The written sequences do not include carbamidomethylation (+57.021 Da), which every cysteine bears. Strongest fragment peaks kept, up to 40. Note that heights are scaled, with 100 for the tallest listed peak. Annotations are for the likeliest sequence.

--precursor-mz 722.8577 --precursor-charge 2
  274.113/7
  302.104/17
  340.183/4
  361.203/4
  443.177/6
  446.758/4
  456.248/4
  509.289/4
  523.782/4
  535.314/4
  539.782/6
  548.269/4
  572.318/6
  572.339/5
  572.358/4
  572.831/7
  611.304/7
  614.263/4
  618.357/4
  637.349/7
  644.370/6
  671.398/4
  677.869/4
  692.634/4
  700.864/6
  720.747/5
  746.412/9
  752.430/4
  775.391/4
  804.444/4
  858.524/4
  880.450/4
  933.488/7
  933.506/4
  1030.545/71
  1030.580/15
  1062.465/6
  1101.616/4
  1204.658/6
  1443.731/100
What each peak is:
- b3, 302.104
- y9^2, 572.318
- y6, 804.444
- y7, 933.488
- y8, 1030.545
Peptide: GDELPESIDWRK (more likely than not)
Neutral mass: 1443.701 Da

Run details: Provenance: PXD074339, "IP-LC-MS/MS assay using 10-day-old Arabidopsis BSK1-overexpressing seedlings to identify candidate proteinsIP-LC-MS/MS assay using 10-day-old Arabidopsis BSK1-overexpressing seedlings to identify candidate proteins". Organism: Arabidopsis thaliana. Experimental condition: material: seedlings; time: 10 days; extract: anti-GFP immunoprecipitation. Proteolysis was carried out with trypsin. Run on timsTOF Pro, fragmented with CID.